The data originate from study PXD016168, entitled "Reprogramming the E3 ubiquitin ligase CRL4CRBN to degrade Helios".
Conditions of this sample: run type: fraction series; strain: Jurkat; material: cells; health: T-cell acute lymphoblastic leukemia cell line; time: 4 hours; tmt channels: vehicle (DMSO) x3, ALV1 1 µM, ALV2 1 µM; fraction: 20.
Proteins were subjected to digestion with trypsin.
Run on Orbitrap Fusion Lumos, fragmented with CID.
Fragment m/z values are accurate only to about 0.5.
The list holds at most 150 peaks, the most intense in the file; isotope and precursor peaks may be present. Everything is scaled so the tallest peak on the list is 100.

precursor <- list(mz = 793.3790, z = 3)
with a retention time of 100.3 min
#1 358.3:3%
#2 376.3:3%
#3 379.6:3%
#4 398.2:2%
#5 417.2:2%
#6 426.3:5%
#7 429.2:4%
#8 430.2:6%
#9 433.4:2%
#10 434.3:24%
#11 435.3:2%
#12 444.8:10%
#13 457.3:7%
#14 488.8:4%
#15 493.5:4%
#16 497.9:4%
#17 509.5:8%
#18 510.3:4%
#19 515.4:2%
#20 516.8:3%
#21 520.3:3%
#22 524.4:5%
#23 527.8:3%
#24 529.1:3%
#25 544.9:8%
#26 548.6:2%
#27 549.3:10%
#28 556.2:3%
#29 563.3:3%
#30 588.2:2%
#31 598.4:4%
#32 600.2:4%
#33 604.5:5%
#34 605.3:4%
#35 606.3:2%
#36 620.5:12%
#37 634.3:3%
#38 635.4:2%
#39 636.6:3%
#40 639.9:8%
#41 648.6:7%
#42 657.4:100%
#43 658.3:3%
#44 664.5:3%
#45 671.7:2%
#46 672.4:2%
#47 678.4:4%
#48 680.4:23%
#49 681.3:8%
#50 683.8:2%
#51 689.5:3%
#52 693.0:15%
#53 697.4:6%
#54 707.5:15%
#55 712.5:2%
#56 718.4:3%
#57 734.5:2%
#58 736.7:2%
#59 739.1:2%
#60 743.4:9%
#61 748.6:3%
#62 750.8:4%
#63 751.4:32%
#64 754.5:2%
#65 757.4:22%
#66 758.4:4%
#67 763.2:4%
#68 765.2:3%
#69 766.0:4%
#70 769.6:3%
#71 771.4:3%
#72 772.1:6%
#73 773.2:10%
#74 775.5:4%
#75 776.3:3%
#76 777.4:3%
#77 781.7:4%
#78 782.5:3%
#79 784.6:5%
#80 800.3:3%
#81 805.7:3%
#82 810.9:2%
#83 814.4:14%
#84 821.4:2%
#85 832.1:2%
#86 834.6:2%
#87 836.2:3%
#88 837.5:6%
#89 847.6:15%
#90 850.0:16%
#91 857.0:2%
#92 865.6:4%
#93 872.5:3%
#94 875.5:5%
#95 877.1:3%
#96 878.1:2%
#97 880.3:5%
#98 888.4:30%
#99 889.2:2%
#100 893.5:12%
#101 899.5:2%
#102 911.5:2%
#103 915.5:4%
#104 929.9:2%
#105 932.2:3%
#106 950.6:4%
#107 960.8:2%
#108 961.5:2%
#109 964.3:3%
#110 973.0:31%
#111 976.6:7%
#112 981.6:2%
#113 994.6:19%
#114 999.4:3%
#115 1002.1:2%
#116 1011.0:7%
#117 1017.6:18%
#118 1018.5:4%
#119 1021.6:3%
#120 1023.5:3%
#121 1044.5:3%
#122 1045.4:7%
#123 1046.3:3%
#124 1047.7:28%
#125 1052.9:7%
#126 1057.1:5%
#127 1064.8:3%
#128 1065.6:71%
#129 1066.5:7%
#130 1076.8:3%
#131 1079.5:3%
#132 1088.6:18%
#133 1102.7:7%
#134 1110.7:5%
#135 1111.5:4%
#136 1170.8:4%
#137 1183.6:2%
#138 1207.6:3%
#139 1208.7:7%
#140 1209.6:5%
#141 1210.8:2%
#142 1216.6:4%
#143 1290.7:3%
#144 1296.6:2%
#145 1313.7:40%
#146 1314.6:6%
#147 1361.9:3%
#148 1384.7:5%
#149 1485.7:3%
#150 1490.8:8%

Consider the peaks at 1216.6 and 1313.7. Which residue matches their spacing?
The distance between the peaks is 97.1, which fits the residue mass of proline (P), 97.1.

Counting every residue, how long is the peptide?
18 residues long.

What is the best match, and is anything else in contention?
1. (+229.16)-QVYSWTAPQAEHAMDC(+57.02)VR (confidence 99%)

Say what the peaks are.
358.3,b1
434.3,y3
435.3,y3 isotope
444.8,y7^2+
457.3,b2
509.5,y8^2+
549.3,y4
620.5,b3
657.4,y11^2+
680.4,y5
681.3,y5 isotope
689.5,b4-H2O
693.0,y12^2+
707.5,b4
743.4,y13^2+
751.4,y6
814.4,b12^2+
850.0,b13^2+
875.5,b5-H2O
888.4,y7
893.5,b5
973.0,b15^2+
976.6,b6-H2O
994.6,b6
1017.6,y8
1018.5,y8 isotope
1047.7,b7-H2O
1065.6,b7
1066.5,b7 isotope
1088.6,y9
1216.6,y10
1290.7,b9
1313.7,y11
1314.6,y11 isotope
1384.7,y12
1485.7,y13
1490.8,b11

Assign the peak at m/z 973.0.
That's b15^2+ at m/z 973.0, in other words the first 15 residues (QVYSWTAPQAEHAMD), charge 2+.